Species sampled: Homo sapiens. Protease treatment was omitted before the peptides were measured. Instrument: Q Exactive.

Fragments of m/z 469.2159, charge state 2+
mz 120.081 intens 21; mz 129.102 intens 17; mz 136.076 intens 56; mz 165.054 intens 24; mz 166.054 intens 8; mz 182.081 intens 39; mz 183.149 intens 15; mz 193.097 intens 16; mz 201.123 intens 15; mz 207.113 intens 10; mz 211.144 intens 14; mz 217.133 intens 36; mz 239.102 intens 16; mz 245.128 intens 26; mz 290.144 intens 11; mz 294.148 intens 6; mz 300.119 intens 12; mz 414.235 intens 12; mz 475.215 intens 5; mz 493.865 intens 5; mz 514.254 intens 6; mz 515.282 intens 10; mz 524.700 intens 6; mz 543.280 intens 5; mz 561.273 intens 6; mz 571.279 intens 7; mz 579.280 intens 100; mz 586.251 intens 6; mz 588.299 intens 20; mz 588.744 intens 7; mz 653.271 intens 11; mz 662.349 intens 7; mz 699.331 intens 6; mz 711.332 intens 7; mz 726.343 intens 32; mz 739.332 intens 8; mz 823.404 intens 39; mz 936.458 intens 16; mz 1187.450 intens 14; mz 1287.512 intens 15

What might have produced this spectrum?
LPSDTGQGY
Match probability: 99%

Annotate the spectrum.
136.076 [immonium Y]; 182.081 [y1]; 183.149 [a2]; 211.144 [b2]; 239.102 [y2]; 300.119 [int. PSD]; 514.254 [b5]; 586.251 [int. PSDTGQ]; 699.331 [b7]; 739.332 [b8-NH3]

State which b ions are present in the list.
b2, b5 and b7.

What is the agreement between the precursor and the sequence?
Theoretical m/z 469.2167; mass error -1.7 ppm.